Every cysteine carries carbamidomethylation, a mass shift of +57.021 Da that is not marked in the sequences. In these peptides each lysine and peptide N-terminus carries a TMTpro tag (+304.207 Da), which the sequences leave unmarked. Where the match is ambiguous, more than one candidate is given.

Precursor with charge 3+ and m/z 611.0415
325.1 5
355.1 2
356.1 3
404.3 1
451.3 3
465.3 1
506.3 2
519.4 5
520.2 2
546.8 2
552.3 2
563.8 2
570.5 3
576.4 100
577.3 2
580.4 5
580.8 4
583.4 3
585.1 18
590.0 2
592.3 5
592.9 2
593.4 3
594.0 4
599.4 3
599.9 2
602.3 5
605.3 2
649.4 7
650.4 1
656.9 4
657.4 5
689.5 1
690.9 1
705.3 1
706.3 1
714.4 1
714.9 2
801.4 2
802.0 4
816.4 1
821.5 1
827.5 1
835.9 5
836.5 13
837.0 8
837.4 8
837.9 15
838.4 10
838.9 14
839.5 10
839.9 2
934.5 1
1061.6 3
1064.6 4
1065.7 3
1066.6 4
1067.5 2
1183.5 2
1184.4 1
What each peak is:
y1: 451.3
b2: 519.4
b2 isotope: 520.2
y5^2: 563.8
b3: 576.4
b3 isotope: 577.3
y7^2: 656.9
b4: 705.3
Proposed sequence: VDGEVGSKK (very high)
Error: -0.3 ppm | Bonds covered: 4 of 8 | Precursor neutral mass: 1830.103 Da | Stretches of unproven order: V1-D2, V5-K8

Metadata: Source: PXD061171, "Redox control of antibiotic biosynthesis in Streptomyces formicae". The specimen is from Streptomyces formicae. Conditions of this sample: material: whole-cell biomass; medium: SFM agar; time: 5 days growth. Cleaved with trypsin. Instrument: Orbitrap Eclipse, CID. Fragments were measured at unit resolution, so match them within 0.5 m/z.